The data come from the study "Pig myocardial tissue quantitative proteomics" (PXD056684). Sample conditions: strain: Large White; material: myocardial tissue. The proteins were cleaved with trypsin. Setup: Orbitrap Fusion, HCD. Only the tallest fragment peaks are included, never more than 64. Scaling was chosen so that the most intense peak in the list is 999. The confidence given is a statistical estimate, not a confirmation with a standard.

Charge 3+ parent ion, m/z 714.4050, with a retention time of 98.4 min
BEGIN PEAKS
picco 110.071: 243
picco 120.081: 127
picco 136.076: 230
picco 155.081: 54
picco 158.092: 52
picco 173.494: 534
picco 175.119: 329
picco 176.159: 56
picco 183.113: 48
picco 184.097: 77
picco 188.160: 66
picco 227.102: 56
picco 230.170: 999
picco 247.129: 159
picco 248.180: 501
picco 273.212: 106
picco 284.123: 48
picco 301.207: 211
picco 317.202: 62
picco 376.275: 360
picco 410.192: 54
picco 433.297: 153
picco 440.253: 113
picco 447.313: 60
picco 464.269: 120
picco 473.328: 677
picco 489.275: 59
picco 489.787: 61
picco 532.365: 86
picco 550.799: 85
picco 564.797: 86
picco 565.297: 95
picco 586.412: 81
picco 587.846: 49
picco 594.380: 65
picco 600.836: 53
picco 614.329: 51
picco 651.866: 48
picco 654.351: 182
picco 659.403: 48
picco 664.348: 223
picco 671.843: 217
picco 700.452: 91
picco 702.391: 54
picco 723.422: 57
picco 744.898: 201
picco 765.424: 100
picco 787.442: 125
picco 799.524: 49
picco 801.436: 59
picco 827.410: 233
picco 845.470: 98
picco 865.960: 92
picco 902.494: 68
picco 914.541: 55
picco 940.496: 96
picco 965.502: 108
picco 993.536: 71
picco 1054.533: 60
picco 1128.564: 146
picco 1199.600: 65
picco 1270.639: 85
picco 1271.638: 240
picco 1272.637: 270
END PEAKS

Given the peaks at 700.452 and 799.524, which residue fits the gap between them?
Subtraction gives 99.072, which matches the residue mass of valine (V) (99.068).

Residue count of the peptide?
Length: 16 residues.

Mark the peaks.
376.275,y(1) +K[TMT6plex]
473.328,y(2) +P
586.412,y(3) +L
700.452,y(4) +N
799.524,y(5) +V
914.541,y(6) +D
155.081,b(2) +PG
659.403,b(4) +FK[TMT6plex]
845.470,b(6) +GE
902.494,b(7) +G
564.797,b(9)^2+ +PE
614.329,b(10)^2+ +V
671.843,b(11)^2+ +D
284.123,EGP internal
120.081,imm(F)
230.170,cleaved tag
565.297,b(9)^2+ iso1

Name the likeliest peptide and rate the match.
PGFK[TMT6plex]GEGPEVDVNLPK[TMT6plex]
Conf.: secure, 99%
Close rivals: none

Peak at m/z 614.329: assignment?
m/z 614.329 = b(10)^2+; the first 10 residues (PGFKGEGPEV), charge 2+.